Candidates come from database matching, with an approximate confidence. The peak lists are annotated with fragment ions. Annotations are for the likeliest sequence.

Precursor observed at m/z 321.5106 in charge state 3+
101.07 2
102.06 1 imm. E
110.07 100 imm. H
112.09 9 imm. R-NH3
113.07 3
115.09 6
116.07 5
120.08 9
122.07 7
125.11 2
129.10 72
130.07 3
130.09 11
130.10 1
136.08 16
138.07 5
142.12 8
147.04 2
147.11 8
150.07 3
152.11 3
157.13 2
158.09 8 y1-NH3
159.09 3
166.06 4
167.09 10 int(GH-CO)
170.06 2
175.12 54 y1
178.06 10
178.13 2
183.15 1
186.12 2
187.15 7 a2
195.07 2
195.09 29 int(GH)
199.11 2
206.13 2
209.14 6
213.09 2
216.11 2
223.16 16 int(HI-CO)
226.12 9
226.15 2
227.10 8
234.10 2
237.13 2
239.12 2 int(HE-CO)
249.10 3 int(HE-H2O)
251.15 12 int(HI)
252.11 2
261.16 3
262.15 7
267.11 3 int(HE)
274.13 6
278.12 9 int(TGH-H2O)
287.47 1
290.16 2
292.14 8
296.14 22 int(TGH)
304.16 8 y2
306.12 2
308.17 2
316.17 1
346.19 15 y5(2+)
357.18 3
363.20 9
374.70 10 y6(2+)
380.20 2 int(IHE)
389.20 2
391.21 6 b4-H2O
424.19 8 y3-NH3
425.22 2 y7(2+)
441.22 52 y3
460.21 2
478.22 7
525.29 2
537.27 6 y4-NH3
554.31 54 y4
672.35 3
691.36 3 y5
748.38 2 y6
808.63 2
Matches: {"LTGHIHER": "99%"}
PTMs: none
Formula: C41H67N15O12
Calculated mass: 961.5094 Da
Species: Neurospora crassa
Stretches of unproven order: none

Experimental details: Sample species: Neurospora crassa. Sample details: strain: FGSC 2489; genotype: wild type; medium: Vogel's salts, pre-grown on 2% sucrose; treatment: cellobiose; dose: 0.5%; time: 2 minute. Digested with trypsin. Source instrument: Q Exactive.